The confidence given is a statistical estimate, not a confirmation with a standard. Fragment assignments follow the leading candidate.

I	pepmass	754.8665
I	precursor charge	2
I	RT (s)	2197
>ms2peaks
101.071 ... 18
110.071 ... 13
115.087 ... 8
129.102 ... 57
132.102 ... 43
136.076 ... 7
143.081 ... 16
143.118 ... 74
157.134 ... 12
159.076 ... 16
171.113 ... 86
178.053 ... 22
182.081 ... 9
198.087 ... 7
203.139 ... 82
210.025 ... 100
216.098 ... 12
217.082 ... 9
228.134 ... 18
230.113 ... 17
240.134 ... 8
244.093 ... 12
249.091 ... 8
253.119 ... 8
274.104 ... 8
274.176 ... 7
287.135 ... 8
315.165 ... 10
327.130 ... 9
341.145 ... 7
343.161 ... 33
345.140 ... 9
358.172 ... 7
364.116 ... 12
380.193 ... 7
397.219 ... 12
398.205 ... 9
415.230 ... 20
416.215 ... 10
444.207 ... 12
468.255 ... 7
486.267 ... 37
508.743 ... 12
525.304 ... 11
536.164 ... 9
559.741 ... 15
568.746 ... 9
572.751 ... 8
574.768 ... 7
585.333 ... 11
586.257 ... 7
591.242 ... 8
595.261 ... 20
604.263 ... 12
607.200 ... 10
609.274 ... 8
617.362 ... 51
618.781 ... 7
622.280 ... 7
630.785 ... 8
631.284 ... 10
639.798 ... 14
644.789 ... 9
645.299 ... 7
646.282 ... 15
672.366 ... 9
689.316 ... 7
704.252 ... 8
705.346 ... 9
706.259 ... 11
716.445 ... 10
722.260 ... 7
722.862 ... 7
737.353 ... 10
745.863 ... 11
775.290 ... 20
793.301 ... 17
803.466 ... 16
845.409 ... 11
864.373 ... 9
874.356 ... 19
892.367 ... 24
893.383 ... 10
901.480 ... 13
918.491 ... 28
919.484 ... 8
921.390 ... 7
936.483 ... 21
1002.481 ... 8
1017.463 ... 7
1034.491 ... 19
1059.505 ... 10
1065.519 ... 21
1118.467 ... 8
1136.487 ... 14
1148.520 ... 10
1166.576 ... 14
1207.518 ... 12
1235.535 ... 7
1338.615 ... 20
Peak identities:
  132.102 y1 +L
  203.139 y2 +A
  274.176 y3 +A
  617.362 y6 +KQS
  803.466 y8 +SV
  918.491 y9 +D
  1065.519 y10 +M[+15.9949]
  1166.576 y11 +T
  1338.615 y13 +GD
  171.113 b2 +VA
  228.134 b3 +G
  343.161 b4 +D
  444.207 b5 +T
  591.242 b6 +M[+15.9949]
  706.259 b7 +D
  793.301 b8 +S
  892.367 b9 +V
  1148.520 b11 +KQ
  574.768 b11^2+
  1235.535 b12 +S
  689.316 b14^2+ +AA
  775.290 b8-H2O
  874.356 b9-H2O
  609.274 b12-H2O^2+
  644.789 b13-H2O^2+
  143.118 a2
  315.165 a4
  416.215 a5
  864.373 a9
  722.862 p-CH4SO^2+
  745.863 p-H2O^2+
  115.087 int AA-CO
  143.081 int AA
  159.076 int SA
  198.087 int QS-H2O
  216.098 int QS
  217.082 int DT
  230.113 int SAA
  244.093 int AGD
  249.091 int TM[+15.9949]
  274.104 int GDT
  287.135 int QSA
  345.140 int AGDT
  358.172 int QSAA
  364.116 int DTM[+15.9949]
  415.230 int KQSA
  101.071 immonium Q
Possible peptides:
  VAGDTM[+15.9949]DSVKQSAAL	0.99
Modified residues: oxidation on M6
Formula: C61H105N17O25S
Theoretical neutral mass: 1507.7188 Da
Share of listed intensity explained: 55%
Bond coverage: 12 of 14
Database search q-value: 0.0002
Protein: AP-2 complex subunit alpha-2 (AP2A2, O94973)
Location: 156-170
Neutral mass: 1507.718 Da

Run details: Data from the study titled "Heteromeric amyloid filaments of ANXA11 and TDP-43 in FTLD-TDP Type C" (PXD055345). In terms of species, the sample is from Homo sapiens. The peptides come from proteins digested with chymotrypsin. Measured on Q Exactive Plus (HCD).